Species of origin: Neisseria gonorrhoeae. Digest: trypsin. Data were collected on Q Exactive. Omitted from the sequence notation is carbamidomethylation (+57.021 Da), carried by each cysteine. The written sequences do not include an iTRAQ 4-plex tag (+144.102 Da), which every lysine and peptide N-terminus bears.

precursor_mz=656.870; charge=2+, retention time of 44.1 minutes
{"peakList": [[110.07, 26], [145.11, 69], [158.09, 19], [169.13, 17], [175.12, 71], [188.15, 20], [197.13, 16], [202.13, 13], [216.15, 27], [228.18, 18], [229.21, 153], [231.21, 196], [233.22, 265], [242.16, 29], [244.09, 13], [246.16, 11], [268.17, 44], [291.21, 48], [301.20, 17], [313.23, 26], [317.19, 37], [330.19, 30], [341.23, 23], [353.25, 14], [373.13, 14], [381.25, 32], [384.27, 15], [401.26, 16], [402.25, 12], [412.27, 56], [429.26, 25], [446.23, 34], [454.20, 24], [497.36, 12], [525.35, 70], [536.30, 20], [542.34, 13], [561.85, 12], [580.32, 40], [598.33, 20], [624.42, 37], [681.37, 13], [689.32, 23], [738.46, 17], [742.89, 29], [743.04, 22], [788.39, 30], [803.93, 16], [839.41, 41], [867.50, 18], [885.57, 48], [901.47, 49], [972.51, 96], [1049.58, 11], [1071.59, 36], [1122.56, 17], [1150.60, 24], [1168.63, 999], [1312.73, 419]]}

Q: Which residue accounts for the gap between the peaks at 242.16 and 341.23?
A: The residue matching the gap of 99.07 is valine (V), residue mass 99.07.

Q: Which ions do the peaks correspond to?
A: 175.12 [y(1)], 246.16 [y(2)], 317.19 [y(3)], 446.23 [y(4)], 689.32 [y(6)], 788.39 [y(7)], 901.47 [y(8)], 972.51 [y(9)], 1071.59 [y(10)], 536.30 [y(10) 2+], 242.16 [b(1)], 341.23 [b(2)], 412.27 [b(3)], 525.35 [b(4)], 624.42 [b(5)], 738.46 [b(6)], 867.50 [b(7)], 158.09 [y(1)-NH3], 1049.58 [b(9)-H2O], 313.23 [a(2)], 384.27 [a(3)], 497.36 [a(4)], 1312.73 [precursor], 373.13 [internal NEE], 145.11 [whole tag]

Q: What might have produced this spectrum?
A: PVALVNEEAAR
P(correct): 99%

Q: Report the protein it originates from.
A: Trigger factor (tig, Q5F915), residues 304 to 314.